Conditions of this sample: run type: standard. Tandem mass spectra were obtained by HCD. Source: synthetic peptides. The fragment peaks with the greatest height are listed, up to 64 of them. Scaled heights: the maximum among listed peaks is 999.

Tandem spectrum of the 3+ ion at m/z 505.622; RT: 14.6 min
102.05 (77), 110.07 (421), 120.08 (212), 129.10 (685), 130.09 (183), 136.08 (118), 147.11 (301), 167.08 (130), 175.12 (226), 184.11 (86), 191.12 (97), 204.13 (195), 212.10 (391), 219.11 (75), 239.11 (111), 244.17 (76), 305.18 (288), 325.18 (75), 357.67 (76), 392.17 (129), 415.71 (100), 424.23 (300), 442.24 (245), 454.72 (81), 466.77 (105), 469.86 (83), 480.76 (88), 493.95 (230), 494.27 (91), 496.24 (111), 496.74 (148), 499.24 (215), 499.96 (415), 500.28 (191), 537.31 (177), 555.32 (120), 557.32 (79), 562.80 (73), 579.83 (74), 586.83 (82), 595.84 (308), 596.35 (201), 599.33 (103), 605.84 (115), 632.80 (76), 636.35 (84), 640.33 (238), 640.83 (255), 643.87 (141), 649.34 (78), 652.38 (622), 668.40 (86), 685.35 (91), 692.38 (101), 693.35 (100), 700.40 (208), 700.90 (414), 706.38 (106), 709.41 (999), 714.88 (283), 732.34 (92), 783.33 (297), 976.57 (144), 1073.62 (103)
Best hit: PNLTRHQIIHTGK
Confidence: 0.99
Other possibilities: none
Modified residues: none; Chemical formula: C66H111N23O18; Explained intensity: 59%; Cleavages seen: 9 of 12; Measured neutral mass: 1513.844 Da; Order not fixed by the main ion series: T4-Q7
Interpreted peaks:
* 147.11 = y1
* 204.13 = y2
* 305.18 = y3
* 442.24 = y4
* 555.32 = y5
* 668.40 = y6
* 595.84 = y10^2
* 652.38 = y11^2
* 709.41 = y12^2
* 212.10 = b2
* 325.18 = b3
* 424.23 = b7^2
* 480.76 = b8^2
* 1073.62 = b9
* 537.31 = b9^2
* 605.84 = b10^2
* 129.10 = y1-H2O
* 130.09 = y1-NH3
* 586.83 = y10-H2O^2
* 643.87 = y11-NH3^2
* 700.40 = y12-H2O^2
* 700.90 = y12-NH3^2
* 415.71 = b7-NH3^2
* 184.11 = a2
* 499.96 = parent-NH3^3
* 239.11 = internal-HT
* 110.07 = imm H